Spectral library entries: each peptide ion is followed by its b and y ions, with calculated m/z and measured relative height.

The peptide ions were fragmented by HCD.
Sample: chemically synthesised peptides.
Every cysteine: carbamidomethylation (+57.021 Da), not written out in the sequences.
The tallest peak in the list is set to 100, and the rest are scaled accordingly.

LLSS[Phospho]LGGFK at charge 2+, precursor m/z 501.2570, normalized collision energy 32
147.113  70% "y1",
227.175  100% "b2",
261.158  11% "y5++",
294.181  30% "y2",
314.207  11% "b3",
351.203  22% "y3",
408.224  74% "y4",
444.715  14% "y8++",
521.308  47% "y5",
775.339  56% "y7",
888.423  53% "y8"

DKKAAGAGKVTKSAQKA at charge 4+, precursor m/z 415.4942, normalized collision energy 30
218.150  82% "y2",
222.134  6% "b4++",
244.129  36% "b2",
252.642  12% "y5++",
257.653  15% "b5++",
286.164  6% "b6++",
309.519  6% "b10+++",
316.690  18% "y6++",
321.682  6% "b7++",
339.873  24% "y10+++",
343.201  6% "b11+++",
346.208  21% "y3",
363.552  12% "y11+++",
367.214  24% "y7++",
372.224  18% "b3",
382.559  18% "y12+++",
385.900  42% "b12+++",
406.238  18% "y13+++",
414.240  48% "b9++",
414.910  12% "b13+++",
416.748  33% "y8++",
417.246  61% "y4",
429.917  15% "y14+++",
438.589  12% "b14+++",
443.261  39% "b4",
463.775  21% "b10++",
472.616  88% "y15+++",
480.795  9% "y9++",
481.276  15% "b15+++",
504.278  100% "y5",
509.306  61% "y10++",
514.298  42% "b5",
515.314  24% "y16+++",
523.974  12% "b16+++",
544.825  21% "y11++",
571.320  12% "b6",
573.336  67% "y12++",
578.346  12% "b12++",
608.854  36% "y13++",
632.373  27% "y6",
644.373  39% "y14++",
699.378  12% "b8",
733.420  30% "y7",
832.489  12% "y8"

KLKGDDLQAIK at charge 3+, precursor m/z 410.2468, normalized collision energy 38
147.113  100% "y1",
242.186  24% "b2",
260.197  33% "y2",
329.182  10% "b6++",
331.234  29% "y3",
370.281  4% "b3",
385.724  12% "b7++",
427.303  2% "b4",
459.293  14% "y4",
494.277  2% "y9++",
542.330  8% "b5",
572.377  4% "y5",
657.357  14% "b6",
770.441  8% "b7",
859.452  8% "y8"

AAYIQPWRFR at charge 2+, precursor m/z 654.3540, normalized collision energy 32
143.081  7% "b2",
175.119  39% "y1",
306.145  100% "b3",
322.187  11% "y2",
381.214  18% "y5++",
419.229  23% "b4",
445.243  12% "y6++",
478.288  4% "y3",
501.785  18% "y7++",
547.287  6% "b5",
583.317  29% "y8++",
618.835  10% "y9++",
664.368  3% "y4",
761.421  49% "y5",
830.420  2% "b7",
889.479  20% "y6",
986.521  17% "b8",
1002.563  7% "y7",
1133.589  10% "b9",
1165.626  2% "y8"

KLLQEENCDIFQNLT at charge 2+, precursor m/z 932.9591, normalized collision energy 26
120.066  5% "y1",
233.150  10% "y2",
347.193  10% "y3",
355.270  6% "b3",
475.251  16% "y4",
565.761  11% "b9++",
622.303  22% "b10++",
695.837  11% "b11++",
741.414  9% "b6",
759.867  22% "b12++",
816.888  61% "b13++",
855.457  8% "b7",
873.430  100% "b14++",
1243.599  52% "b10",
1390.667  22% "b11",
1518.726  6% "b12"

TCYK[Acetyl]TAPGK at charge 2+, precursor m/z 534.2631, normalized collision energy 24
147.113  4% "y1",
204.134  7% "y2",
262.086  65% "b2",
301.187  70% "y3",
372.224  18% "y4",
403.724  9% "y7++",
425.149  7% "b3",
473.272  26% "y5",
483.739  32% "y8++",
595.254  10% "b4",
643.377  27% "y6",
696.302  4% "b5",
767.339  10% "b6",
806.441  100% "y7",
864.392  1% "b7",
966.471  4% "y8"

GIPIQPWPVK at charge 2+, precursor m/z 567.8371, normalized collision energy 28
147.113  5% "y1",
171.113  4% "b2",
343.234  4% "y3",
482.784  100% "y8++",
626.366  15% "y5",
754.425  9% "y6",
867.509  4% "y7",
964.561  14% "y8"

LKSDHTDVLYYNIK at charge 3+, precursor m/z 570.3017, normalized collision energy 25
147.113  8% "y1",
242.186  12% "b2",
260.197  4% "y2",
291.156  5% "b5++",
341.680  7% "b6++",
350.687  6% "y5++",
374.240  6% "y3",
399.193  34% "b7++",
407.229  8% "y6++",
444.245  1% "b4",
448.727  37% "b8++",
456.763  2% "y7++",
505.269  34% "b9++",
537.303  27% "y4",
564.800  2% "y9++",
581.304  9% "b5",
586.801  13% "b10++",
633.330  9% "y10++",
668.333  4% "b11++",
682.352  2% "b6",
690.843  3% "y11++",
700.366  68% "y5",
725.354  34% "b12++",
734.359  100% "y12++",
781.896  2% "b13++",
797.379  8% "b7",
798.407  33% "y13++",
813.451  38% "y6",
896.447  15% "b8",
912.519  12% "y7",
1009.531  6% "b9",
1027.546  11% "y8",
1128.594  4% "y9",
1172.595  1% "b10"

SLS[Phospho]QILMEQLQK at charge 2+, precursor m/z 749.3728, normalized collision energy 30
147.113  14% "y1",
201.123  12% "b2",
275.171  11% "y2",
368.122  7% "b3",
388.255  12% "y3",
496.180  7% "b4",
516.314  18% "y4",
609.264  8% "b5",
645.357  34% "y5",
776.397  52% "y6",
889.481  100% "y7",
1002.565  27% "y8",
1130.624  10% "y9"

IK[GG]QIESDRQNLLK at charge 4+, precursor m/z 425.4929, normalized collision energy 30
147.113  57% "y1",
178.618  3% "b2++",
242.648  6% "b3++",
244.166  9% "y4++",
260.197  24% "y2",
356.229  19% "b2",
386.245  17% "y6++",
443.759  9% "y7++",
464.740  4% "b7++",
484.288  59% "b3",
487.275  100% "y8++",
518.286  12% "b12+++",
529.293  8% "y12+++",
542.791  47% "b8++",
551.796  85% "y9++",
597.372  13% "b4",
606.820  3% "b9++",
608.338  38% "y10++",
663.842  32% "b10++",
672.367  24% "y11++",
771.484  3% "y6",
886.510  2% "y7",
928.473  7% "b7",
1084.575  4% "b8",
1102.585  3% "y9"

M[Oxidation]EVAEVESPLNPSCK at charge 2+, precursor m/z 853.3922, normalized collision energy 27
147.113  2% "y1",
277.085  59% "b2",
307.143  6% "y2",
376.154  100% "b3",
394.175  4% "y3",
447.191  28% "b4",
491.228  85% "y4",
576.233  33% "b5",
605.271  19% "y5",
675.302  18% "b6",
718.355  3% "y6",
804.344  12% "b7",
815.408  52% "y7",
891.376  9% "b8",
902.440  56% "y8",
1031.483  71% "y9",
1101.513  4% "b10",
1130.551  53% "y10",
1215.556  7% "b11",
1259.594  42% "y11",
1312.609  4% "b12",
1330.631  77% "y12",
1429.699  22% "y13"

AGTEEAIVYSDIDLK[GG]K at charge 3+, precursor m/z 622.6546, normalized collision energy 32
129.066  9% "b2",
147.113  9% "y1",
230.114  11% "b3",
359.156  5% "b4",
365.727  5% "y5++",
389.251  61% "y2",
466.756  5% "y7++",
488.199  15% "b5",
502.335  46% "y3",
548.288  10% "y8++",
559.236  36% "b6",
597.822  3% "y9++",
617.362  100% "y4",
672.320  34% "b7",
730.446  45% "y5",
771.388  18% "b8",
845.473  50% "y6",
932.505  88% "y7",
1095.568  65% "y8",
1136.511  1% "b11",
1194.636  24% "y9",
1307.721  3% "y10",
1378.758  1% "y11",
1507.800  1% "y12"